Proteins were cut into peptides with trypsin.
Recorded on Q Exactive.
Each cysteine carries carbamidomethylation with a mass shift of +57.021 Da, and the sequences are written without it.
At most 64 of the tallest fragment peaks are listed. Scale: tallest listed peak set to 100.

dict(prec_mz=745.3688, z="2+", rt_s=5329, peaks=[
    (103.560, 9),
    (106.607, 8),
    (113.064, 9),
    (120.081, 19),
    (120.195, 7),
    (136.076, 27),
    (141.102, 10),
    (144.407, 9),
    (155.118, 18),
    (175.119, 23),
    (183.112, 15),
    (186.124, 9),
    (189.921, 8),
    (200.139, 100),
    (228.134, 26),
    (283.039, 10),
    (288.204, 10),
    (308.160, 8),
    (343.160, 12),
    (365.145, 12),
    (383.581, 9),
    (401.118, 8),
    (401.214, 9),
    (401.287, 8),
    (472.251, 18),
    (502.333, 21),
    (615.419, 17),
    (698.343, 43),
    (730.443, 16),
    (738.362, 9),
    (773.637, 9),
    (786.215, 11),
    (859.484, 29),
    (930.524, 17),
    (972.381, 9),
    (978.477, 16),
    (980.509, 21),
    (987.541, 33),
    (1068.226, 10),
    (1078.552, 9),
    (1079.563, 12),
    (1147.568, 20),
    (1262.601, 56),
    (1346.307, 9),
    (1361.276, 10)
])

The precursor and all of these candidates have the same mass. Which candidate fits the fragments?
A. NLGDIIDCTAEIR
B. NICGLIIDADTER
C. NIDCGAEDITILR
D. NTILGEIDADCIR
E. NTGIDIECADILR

The answer is C.

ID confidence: very high
Identified fragments: 175.119 y1; 200.139 a2; 228.134 b2; 288.204 y2; 343.160 b3; 401.287 y3; 502.333 y4; 615.419 y5; 730.443 y6; 859.484 y7; 930.524 y8; 987.541 y9; 1147.568 y10; 1262.601 y11